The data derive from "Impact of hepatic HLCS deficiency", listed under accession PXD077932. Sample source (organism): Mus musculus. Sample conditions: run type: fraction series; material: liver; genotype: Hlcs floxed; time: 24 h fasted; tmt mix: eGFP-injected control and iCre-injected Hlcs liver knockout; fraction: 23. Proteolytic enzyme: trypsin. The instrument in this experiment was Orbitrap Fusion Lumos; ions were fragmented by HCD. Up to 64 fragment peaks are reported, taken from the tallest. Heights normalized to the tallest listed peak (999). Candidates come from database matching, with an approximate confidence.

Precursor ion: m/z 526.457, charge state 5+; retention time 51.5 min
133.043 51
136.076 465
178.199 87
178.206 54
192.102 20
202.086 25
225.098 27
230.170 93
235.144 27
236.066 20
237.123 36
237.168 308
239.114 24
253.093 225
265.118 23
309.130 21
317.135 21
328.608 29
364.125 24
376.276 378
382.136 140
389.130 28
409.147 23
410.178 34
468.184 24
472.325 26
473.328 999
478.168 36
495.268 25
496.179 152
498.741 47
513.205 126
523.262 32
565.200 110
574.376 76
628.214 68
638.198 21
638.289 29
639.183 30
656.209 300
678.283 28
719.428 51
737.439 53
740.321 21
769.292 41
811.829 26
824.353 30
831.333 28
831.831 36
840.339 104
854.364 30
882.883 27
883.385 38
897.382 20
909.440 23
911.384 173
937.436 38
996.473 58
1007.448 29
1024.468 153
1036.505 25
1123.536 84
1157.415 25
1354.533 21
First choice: DHENC(+57.02)ISGEDITHNGIVYTPK(+229.16) (prob. 0.99)
Modifications: carbamidomethylation on C5 and a TMT 6/10/11-plex tag on K21 | Calculated mass: 2627.2489 Da | Intensity explained: 73% | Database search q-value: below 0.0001 | Taxon: Mus musculus | Precursor neutral mass: 2627.249 Da
Annotated peaks: y1 = 376.276; y2 = 473.328; y2++ = 237.168; y3 = 574.376; y4 = 737.439; b2 = 253.093; b3 = 382.136; b4 = 496.179; b5 = 656.209; b5++ = 328.608; b6 = 769.292; b10 = 1157.415; b14++ = 811.829; b15++ = 840.339; y4-H2O = 719.428; b3-H2O = 364.125; b4-H2O = 478.168; b5-H2O = 638.198; b5-NH3 = 639.183; b12-NH3 = 1354.533; b15-H2O++ = 831.333; b15-NH3++ = 831.831; a2 = 225.098; a4 = 468.184; a5 = 628.214; int. YT-CO = 237.123; int. TH = 239.114; int. YT = 265.118; int. HNG = 309.130; int. SGED = 389.130; int. THNG = 410.178; Imm-C(cam) = 133.043; Imm-Y = 136.076; intact tag = 230.170